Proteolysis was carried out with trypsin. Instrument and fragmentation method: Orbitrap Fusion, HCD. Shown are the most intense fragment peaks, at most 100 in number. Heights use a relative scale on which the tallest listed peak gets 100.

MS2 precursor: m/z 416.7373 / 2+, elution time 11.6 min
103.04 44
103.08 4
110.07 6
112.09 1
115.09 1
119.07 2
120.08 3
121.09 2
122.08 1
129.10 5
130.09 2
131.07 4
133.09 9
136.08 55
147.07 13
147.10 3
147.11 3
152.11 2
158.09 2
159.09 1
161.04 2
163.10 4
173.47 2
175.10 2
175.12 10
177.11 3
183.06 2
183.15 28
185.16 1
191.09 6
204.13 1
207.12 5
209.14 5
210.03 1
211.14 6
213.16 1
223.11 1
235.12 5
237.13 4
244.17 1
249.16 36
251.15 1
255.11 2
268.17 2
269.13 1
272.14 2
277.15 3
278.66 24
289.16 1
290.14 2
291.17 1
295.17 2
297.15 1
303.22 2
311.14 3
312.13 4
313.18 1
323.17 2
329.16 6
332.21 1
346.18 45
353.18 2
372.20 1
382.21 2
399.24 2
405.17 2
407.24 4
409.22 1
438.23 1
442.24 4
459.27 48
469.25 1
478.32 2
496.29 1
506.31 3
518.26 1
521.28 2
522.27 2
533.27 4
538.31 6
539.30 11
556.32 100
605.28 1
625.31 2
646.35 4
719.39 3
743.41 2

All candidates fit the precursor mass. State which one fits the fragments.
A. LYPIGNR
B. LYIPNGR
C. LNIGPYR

LYPIGNR, listed as A.

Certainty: 99%
Ion assignments:
175.12	y1
289.16	y2
346.18	y3
459.27	y4
556.32	y5
278.66	y5 2+
719.39	y6
277.15	b2
158.09	y1-NH3
272.14	y2-NH3
329.16	y3-NH3
442.24	y4-NH3
539.30	y5-NH3
249.16	a2
183.15	int. PI-CO
211.14	int. PI
268.17	int. PIG
382.21	int. PIGN
112.09	Imm-R-NH3
136.08	Imm-Y